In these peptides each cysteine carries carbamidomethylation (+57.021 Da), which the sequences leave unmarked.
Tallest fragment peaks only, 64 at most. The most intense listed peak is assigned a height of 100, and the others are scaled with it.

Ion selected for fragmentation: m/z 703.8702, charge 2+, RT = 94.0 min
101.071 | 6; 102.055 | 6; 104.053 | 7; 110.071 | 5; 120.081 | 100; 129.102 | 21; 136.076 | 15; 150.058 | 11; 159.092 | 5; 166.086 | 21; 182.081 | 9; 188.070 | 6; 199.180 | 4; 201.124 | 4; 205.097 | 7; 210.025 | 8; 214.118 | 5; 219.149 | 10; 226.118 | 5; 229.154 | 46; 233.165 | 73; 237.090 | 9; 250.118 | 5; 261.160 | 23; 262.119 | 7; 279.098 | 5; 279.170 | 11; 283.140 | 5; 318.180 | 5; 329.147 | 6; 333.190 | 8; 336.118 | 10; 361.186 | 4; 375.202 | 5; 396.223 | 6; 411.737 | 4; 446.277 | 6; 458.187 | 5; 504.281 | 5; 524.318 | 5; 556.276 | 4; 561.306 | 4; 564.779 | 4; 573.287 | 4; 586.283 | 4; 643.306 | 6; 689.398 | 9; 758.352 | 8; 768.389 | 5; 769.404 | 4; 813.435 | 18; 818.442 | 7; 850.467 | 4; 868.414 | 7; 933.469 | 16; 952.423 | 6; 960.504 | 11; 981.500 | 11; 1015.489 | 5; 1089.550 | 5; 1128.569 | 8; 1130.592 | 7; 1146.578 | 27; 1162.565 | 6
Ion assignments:
y1 +F: 166.086
y2 +L: 279.170
y4 +PQ: 504.281
y5 +G: 561.306
y6 +K: 689.398
y7 +E: 818.442
y8 +D: 933.469
y10 +GV: 1089.550
y11 +G: 1146.578
b2 +LF: 261.160
b3 +G: 318.180
b4 +G: 375.202
b11: 1128.569
b11-NH3^2+: 556.276
a2: 233.165
int. FG: 205.097
int. GGV: 214.118
int. PQ: 226.118
int. FGG: 262.119
int. GPQ: 283.140
int. GGVD: 329.147
int. FGGV: 361.186
int. GPQL: 396.223
imm Q: 101.071
imm E: 102.055
imm F: 120.081
Peptide matches:
1. LFGGVDEKGPQLF (almost certain, 99%)
Elemental formula: C66H99N15O19 | Mass error: +1.2 ppm | Backbone bonds with an ion: 10 of 12 | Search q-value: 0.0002 | Protein: Proteasome subunit alpha type-5 (PSMA5, P28066) | Precursor neutral mass: 1405.726 Da | Stretches of unproven order: L1-F2, P10-Q11

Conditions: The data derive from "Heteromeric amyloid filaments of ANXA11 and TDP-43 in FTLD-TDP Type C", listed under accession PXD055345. Source organism: Homo sapiens. Sarkosyl-insoluble filaments, HFIP disassembly, urea, reduction/alkylation, chymotrypsin digestion, STAGE-tip fractionation (5-60% MeCN), nanoLC C18, Q Exactive Plus, DDA top15. Experimental condition: material: prefrontal cortex, sarkosyl-insoluble filament extract; clinical group: FTLD-TDP type C; extract: sarkosyl-insoluble, chymotrypsin digest; fraction: 1. The protein sample was treated with chymotrypsin for digestion. Mass spectrometer Q Exactive Plus, fragmentation HCD.